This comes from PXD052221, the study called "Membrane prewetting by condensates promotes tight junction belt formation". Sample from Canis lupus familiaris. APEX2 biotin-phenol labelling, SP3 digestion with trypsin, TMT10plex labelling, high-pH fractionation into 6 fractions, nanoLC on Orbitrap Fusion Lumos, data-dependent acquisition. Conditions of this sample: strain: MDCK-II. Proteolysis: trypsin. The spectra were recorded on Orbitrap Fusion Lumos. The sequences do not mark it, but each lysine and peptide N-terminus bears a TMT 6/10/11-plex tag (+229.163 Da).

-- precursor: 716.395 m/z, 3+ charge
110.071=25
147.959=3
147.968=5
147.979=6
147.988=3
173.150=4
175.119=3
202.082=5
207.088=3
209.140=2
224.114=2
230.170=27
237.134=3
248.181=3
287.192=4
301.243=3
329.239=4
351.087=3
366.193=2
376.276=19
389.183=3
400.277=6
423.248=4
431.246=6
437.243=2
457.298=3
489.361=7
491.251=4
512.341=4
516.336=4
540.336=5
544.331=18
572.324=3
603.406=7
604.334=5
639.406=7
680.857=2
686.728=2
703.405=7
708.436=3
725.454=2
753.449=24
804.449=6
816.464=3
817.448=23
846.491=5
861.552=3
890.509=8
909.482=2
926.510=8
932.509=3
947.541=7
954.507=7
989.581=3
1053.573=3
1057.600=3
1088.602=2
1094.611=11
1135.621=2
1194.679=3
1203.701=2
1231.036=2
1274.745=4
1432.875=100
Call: GM[+15.9949]GLVNHVFTQDNLK
Reliability: firm, 99%
PTMs: oxidation on M2
Calculated monoisotopic mass: 2146.1611 Da
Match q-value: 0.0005
Protein: Amidophosphoribosyltransferase (PPAT, A0A8I3S068)
Protein positions: 81-95
Organism: Canis lupus
Neutral mass: 2146.163 Da
Stretches of unproven order: M2-G3, Q11-D12
Ions assigned: Imm-H (110.071); intact tag (230.170); b_1 (287.192); y_1 (376.276); y_2 (489.361); b_3 (491.251); b_4-64 (540.336); y_3 (603.406); b_4 (604.334); b_5-64 (639.406); b_5 (703.405); b_6-64 (753.449); b_6 (817.448); y_5 (846.491); b_7-64 (890.509); a_7 (926.510); y_6 (947.541); b_7 (954.507); b_8-64 (989.581); b_8 (1053.573); y_7 (1094.611)